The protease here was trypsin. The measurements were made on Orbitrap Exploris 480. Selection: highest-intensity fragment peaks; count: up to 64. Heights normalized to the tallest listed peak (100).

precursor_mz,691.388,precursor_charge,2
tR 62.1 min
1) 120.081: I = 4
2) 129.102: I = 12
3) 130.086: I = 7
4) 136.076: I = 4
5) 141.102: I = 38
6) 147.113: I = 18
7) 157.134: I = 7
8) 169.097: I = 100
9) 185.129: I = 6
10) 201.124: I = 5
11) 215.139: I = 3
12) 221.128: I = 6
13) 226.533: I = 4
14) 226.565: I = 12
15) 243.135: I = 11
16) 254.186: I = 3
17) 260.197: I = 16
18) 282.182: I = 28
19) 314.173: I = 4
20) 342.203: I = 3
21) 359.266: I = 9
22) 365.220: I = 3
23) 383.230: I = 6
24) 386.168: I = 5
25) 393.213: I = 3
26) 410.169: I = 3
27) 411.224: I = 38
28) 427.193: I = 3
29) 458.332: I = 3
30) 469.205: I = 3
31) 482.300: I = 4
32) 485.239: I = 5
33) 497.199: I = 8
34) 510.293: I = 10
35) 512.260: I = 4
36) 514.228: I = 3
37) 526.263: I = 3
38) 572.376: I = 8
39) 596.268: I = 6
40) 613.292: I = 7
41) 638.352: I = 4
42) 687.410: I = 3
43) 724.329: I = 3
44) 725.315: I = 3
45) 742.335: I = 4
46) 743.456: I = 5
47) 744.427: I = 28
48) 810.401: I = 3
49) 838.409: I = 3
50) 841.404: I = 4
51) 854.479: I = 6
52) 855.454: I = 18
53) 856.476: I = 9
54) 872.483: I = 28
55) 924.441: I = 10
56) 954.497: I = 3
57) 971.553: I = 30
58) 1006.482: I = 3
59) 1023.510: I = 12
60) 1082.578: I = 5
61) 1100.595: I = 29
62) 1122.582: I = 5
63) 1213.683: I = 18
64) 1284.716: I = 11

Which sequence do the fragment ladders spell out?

With m/z 691.388 and charge 2+, the precursor has a neutral mass of 1380.761 Da.

y series, C-terminal end first, starting from the mass of water plus a proton (19.018):
y1 147.113: +128.095 = K
y2 260.197: +113.084 = L/I
y3 359.266: +99.069 = V
y4 458.332: +99.066 = V
y5 572.376: +114.044 = N
y6 687.410: +115.034 = D
y7 744.427: +57.017 = G
y8 872.483: +128.056 = Q
y9 971.553: +99.070 = V
y10 1100.595: +129.042 = E
y11 1213.683: +113.088 = L/I
y12 1284.716: +71.033 = A
MH+ - last y ion: 97.05 = P

Beginning at a proton (1.007), read the b ions from the N-terminus:
b2 169.097: +168.090 = a gap (could be A + P, in either order)
b3 282.182: +113.085 = L/I
b4 411.224: +129.042 = E
b5 510.293: +99.069 = V
b6 638.352: +128.059 = Q
b8 810.401: +172.049 = a gap (could be D + G, in either order)
b9 924.441: +114.040 = N
b10 1023.510: +99.069 = V
b11 1122.582: +99.072 = V
Gap between the last b ion and the whole peptide (MH+, less water): 241.18 = a gap (could be K + L/I, in either order)

The matched peptide is PAIEVQGDNVVIK, calculated mass 1380.761 Da. Telling L from I takes more than these masses.

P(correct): 99%
Annotation: y1-H2O = 129.102; y1-NH3 = 130.086; a2 = 141.102; y1 = 147.113; int AI-CO = 157.134; b2 = 169.097; int AI = 185.129; int IE-CO = 215.139; int IE = 243.135; a3 = 254.186; y2 = 260.197; b3 = 282.182; int AIE = 314.173; int IEV = 342.203; y3 = 359.266; a4 = 383.230; int GDNV = 386.168; b4-H2O = 393.213; b4 = 411.224; y4 = 458.332; a5 = 482.300; b5 = 510.293; y5 = 572.376; b6 = 638.352; y6 = 687.410; y7 = 744.427; b8 = 810.401; y8-H2O = 854.479; y8-NH3 = 855.454; y8 = 872.483; b9 = 924.441; y9 = 971.553; b10-NH3 = 1006.482; b10 = 1023.510; y10-H2O = 1082.578; y10 = 1100.595; b11 = 1122.582; y11 = 1213.683; y12 = 1284.716